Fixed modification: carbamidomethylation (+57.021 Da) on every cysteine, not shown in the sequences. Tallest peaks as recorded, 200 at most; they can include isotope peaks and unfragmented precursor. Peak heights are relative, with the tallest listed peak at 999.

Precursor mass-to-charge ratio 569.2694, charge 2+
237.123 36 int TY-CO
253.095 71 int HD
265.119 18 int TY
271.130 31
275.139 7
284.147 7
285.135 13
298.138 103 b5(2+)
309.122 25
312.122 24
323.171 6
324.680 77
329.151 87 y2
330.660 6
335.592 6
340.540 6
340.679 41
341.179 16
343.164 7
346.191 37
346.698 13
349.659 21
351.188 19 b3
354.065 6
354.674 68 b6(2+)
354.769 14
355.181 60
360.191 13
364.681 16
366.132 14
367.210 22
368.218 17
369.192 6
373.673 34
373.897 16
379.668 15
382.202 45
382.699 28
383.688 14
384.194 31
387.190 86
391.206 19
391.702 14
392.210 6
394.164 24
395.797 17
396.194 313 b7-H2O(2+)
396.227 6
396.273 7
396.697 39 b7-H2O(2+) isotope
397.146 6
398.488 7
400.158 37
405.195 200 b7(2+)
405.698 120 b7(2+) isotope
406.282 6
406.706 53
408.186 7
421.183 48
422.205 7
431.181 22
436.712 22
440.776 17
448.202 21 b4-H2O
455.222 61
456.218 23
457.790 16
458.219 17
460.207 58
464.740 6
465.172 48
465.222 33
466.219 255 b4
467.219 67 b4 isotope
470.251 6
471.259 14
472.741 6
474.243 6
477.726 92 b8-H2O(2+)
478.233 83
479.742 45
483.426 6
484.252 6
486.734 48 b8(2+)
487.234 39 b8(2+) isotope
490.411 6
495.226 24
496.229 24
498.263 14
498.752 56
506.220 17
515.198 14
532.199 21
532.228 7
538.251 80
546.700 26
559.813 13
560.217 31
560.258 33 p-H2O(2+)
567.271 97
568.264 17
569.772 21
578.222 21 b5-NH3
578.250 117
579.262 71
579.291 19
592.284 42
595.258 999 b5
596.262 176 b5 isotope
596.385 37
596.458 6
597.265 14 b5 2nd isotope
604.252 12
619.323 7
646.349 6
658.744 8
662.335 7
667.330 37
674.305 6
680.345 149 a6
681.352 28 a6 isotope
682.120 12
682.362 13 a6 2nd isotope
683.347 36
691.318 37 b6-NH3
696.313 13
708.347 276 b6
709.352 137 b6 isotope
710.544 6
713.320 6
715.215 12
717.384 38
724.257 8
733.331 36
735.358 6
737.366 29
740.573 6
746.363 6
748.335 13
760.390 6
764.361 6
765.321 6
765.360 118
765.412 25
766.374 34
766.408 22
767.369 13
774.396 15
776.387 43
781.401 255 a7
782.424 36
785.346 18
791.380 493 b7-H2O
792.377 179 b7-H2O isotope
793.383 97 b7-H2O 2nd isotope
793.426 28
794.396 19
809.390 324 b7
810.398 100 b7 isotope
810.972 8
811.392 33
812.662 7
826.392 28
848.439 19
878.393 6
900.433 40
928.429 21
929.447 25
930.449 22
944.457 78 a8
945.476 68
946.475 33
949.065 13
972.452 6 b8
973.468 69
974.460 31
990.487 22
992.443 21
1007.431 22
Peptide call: GRHDELTYF
ID confidence: high
Elemental formula: C51H72N14O16; Calculated monoisotopic mass: 1136.5251 Da; Mass error: -0.7 ppm; Intensity explained: 59%; Bond coverage: 6 of 8; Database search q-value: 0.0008; Measured neutral mass: 1136.524 Da

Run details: The specimen is from Ovis aries. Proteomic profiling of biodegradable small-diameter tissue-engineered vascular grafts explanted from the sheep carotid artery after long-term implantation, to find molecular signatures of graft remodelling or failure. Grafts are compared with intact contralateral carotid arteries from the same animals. Protease used: trypsin. Spectra were acquired on timsTOF Pro.